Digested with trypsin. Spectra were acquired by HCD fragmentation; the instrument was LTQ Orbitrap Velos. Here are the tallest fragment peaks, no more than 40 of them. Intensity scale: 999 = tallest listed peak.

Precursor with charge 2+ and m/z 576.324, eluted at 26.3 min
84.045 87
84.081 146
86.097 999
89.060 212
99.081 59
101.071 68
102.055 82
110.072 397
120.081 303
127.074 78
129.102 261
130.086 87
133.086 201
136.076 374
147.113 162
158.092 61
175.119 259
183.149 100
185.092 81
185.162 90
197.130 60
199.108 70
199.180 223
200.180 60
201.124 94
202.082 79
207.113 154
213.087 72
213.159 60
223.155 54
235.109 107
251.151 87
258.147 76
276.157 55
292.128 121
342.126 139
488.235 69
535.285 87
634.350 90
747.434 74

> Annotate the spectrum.
  175.119 y1 +R
  535.285 y5
  634.350 y6 +V
  747.434 y7 +L
  235.109 b2 +AY
  292.128 b3 +G
  158.092 y1-NH3
  207.113 a2
  86.097 Imm-L/I
  136.076 Imm-Y

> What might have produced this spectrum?
AYGLLVATTSR
Probability correct: 0.99

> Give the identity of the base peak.
It is Imm-L/I at m/z 86.097: the immonium ion of leucine or isoleucine.

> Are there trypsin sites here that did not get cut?
No, none.

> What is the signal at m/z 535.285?
The peak at m/z 535.285 is y5: the last 5 residues (ATTSR), charge 1+.

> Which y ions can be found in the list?
y1, y5, y6 and y7.